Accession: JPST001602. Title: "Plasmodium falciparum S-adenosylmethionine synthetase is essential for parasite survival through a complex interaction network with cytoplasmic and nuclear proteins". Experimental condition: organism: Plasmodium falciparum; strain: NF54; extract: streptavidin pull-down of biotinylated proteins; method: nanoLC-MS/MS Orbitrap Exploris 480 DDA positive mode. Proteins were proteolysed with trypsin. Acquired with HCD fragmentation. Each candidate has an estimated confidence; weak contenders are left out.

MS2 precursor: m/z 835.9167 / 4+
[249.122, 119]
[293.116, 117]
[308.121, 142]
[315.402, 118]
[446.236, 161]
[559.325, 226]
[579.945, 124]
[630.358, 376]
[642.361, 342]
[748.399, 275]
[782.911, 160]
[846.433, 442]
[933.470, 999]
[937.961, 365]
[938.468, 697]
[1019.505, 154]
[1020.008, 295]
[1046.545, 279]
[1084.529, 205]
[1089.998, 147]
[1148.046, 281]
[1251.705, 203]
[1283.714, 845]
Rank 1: KADVNEFSGVVHLVSYEYEQISSEALEAAR
Confidence: 90%
Modifications: none; Molecular formula: C147H226N38O51; Theoretical neutral mass: 3339.6259 Da; Error: +3.5 ppm; Explained intensity: 68%; Precursor neutral mass: 3339.638 Da; Residues the ladder does not order: K1-N5, E6-V14, S15-E17, E19-Q20, S23-E24, E27-R30
Peak identities: 933.47 y(9), 938.47 y(25)^3+, 846.43 y(8), 630.36 y(6), 937.96 b(17)^2+, 1020.01 b(18)^2+ isotope, 1148.05 b(20)^2+, 1046.55 y(10), 748.40 b(14)^2+, 559.33 y(5), 446.24 y(4), 782.91 b(15)-H2O^2+, 1019.51 b(18)^2+, 293.12 YE internal